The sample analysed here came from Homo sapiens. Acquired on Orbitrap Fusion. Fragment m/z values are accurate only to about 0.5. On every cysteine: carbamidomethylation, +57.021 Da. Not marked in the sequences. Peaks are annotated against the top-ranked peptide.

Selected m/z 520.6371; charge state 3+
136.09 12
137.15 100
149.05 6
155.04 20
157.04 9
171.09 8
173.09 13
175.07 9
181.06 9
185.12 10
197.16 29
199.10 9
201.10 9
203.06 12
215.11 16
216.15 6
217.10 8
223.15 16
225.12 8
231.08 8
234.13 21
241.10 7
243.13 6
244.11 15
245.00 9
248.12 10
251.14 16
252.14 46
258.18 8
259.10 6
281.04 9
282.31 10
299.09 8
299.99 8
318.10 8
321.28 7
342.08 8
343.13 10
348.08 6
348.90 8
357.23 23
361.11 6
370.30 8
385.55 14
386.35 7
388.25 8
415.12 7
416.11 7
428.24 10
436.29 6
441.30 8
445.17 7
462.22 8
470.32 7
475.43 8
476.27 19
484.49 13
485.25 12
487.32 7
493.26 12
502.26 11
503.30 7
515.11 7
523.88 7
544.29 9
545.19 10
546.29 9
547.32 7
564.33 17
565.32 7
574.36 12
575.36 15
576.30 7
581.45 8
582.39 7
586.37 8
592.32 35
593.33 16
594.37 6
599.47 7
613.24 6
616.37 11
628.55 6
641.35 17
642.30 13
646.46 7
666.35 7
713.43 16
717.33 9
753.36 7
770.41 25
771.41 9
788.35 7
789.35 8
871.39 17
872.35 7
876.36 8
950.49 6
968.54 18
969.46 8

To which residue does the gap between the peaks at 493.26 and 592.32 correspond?
Spacing 99.06 -> valine (V), residue mass 99.07.

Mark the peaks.
y1 +K[Label:13C(6)15N(2)]	155.04
y2 +P	252.14
y3 +K[Label:13C(6)15N(2)]	388.25
y4 +N	502.26
y5 +N	616.37
y6 +P	713.43
y7 +G	770.41
y8 +T	871.39
y8^2	436.29
y9 +P	968.54
b4	493.26
b5 +V	592.32
y1-H2O	137.15
y2-H2O	234.13
y7-NH3	753.36
y9-H2O	950.49
b5-H2O	574.36
a5	564.33
b5+i	593.33
y7+i	771.41
y8+i	872.35
y9+i	969.46

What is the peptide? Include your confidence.
  K[Label:13C(6)15N(2)]IENVPTGPNNK[Label:13C(6)15N(2)]PK[Label:13C(6)15N(2)] 99%

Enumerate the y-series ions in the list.
y1, y2, y3, y4, y5, y6, y7, y8 and y9.

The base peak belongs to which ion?
m/z 137.15: y1-H2O, the last residue (K), charge 1+ after loss of water.

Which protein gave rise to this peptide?
Peptidyl-prolyl cis-trans isomerase H (PPIH, O43447), residues 153 to 166.